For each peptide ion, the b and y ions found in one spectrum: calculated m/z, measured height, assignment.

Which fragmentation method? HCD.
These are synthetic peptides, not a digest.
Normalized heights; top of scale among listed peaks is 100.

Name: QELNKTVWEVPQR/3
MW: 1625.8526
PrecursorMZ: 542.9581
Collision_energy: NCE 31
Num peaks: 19
175.119 13 y1
200.619 12 y3(2+)
250.153 2 y4(2+)
258.108 7 b2
303.178 2 y2
400.230 100 y3
407.714 5 y6(2+)
485.235 2 b4
499.299 45 y4
571.819 2 y9(2+)
628.341 59 y5
628.841 3 y10(2+)
685.383 8 y11(2+)
714.378 2 b6
749.904 2 y12(2+)
813.446 2 b7
814.421 58 y6
913.489 12 y7
1014.537 9 y8

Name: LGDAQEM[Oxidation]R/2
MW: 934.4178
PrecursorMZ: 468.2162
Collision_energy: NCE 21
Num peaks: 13
171.113 43 b2
175.119 14 y1
286.140 36 b3
322.154 14 y2
357.177 21 b4
383.163 21 y6(2+)
411.674 14 y7(2+)
451.197 50 y3
485.235 7 b5
579.255 50 y4
650.293 36 y5
765.320 57 y6
822.341 100 y7

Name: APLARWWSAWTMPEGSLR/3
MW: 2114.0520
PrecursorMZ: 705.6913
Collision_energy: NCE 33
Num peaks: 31
169.097 5 b2
175.119 7 y1
282.181 2 b3
288.203 1 y2
329.680 26 y6(2+)
353.218 1 b4
395.200 4 y7(2+)
432.257 17 y4
441.243 1 b7(2+)
484.759 3 b8(2+)
509.319 3 b5
520.277 2 b9(2+)
561.299 11 y5
613.317 4 b10(2+)
658.352 100 y6
663.841 4 b11(2+)
695.399 2 b6
789.392 24 y7
881.478 5 b7
890.440 28 y8
917.446 3 y15(2+)
968.510 10 b8
973.988 6 y16(2+)
1022.515 2 y17(2+)
1039.547 21 b9
1076.519 6 y9
1147.556 2 y10
1225.626 4 b10
1234.589 2 y11
1326.674 3 b11
1457.715 2 b12

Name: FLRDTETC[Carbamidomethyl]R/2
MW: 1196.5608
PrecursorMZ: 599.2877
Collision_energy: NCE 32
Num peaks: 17
175.119 100 y1
261.160 33 b2
335.150 13 y2
417.261 29 b3
432.217 6 b7(2+)
436.197 75 y3
469.211 24 y7(2+)
512.232 5 b8(2+)
525.753 15 y8(2+)
532.288 59 b4
565.240 19 y4
633.336 8 b5
666.288 88 y5
762.378 72 b6
781.315 85 y6
863.426 36 b7
1023.456 26 b8

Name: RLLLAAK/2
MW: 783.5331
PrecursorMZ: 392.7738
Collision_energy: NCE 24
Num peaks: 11
147.113 59 y1
218.150 27 y2
284.202 4 b5(2+)
289.187 8 y3
383.277 7 b3
402.271 3 y4
496.361 25 b4
515.355 2 y5
567.398 75 b5
628.439 3 y6
638.435 100 b6

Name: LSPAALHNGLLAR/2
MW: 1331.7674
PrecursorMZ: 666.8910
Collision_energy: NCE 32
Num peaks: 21
175.119 5 y1
201.123 4 b2
246.156 2 y2
359.240 2 y3
369.213 2 b4
390.727 11 y7(2+)
440.250 6 b5
447.269 5 y8(2+)
482.788 11 y9(2+)
518.307 9 y10(2+)
529.346 8 y5
553.334 2 b6
566.833 100 y11(2+)
610.349 20 y12(2+)
643.389 22 y6
690.393 1 b7
780.448 40 y7
893.532 17 y8
964.569 12 y9
1035.606 7 y10
1132.659 10 y11

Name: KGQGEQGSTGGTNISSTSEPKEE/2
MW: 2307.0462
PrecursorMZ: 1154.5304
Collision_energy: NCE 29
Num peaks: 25
314.182 5 b3
405.198 6 y3
500.246 10 b5
502.251 100 y4
628.305 8 b6
631.293 4 y5
685.326 5 b7
701.831 2 b15(2+)
718.325 9 y6
772.358 5 b8
819.373 8 y7
873.406 6 b9
906.405 9 y8
930.428 3 b10
993.437 17 y9
1016.483 3 b21(2+)
1081.004 31 b22(2+)
1088.497 6 b12
1090.483 8 y22(2+)
1106.521 5 y10
1202.540 5 b13
1220.564 5 y11
1315.624 7 b14
1402.656 3 b15
1435.655 3 y14

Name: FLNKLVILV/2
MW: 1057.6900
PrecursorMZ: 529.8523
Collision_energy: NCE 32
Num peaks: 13
118.086 29 y1
231.170 59 y2
261.160 16 b2
308.694 2 b5(2+)
358.229 2 b6(2+)
375.203 5 b3
414.771 4 b7(2+)
503.298 15 b4
616.382 30 b5
715.450 85 b6
798.545 8 y7
828.534 100 b7
941.618 11 b8

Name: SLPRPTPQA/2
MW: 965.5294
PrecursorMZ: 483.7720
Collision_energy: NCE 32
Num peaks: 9
201.123 23 b2
315.166 14 y3
383.714 6 y7(2+)
454.277 3 b4
513.267 2 y5
652.378 26 b6
669.368 2 y6
766.421 100 y7
877.489 3 b8

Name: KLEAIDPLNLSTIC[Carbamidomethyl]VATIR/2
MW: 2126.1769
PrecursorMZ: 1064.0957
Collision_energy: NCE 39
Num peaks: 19
175.119 62 y1
242.186 27 b2
288.203 16 y2
371.229 28 b3
389.251 11 y3
442.266 39 b4
460.288 17 y4
555.350 26 b5
559.356 11 y5
670.377 37 b6
719.387 28 y6
832.471 17 y7
933.519 26 y8
1020.551 58 y9
1133.635 35 y10
1247.678 30 y11
1360.762 7 y12
1457.814 100 y13
1572.841 8 y14

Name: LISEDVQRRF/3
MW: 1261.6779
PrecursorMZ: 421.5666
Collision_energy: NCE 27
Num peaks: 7
166.086 5 y1
227.175 4 b2
353.211 7 y5(2+)
410.725 3 y6(2+)
475.246 2 y7(2+)
518.762 100 y8(2+)
575.304 27 y9(2+)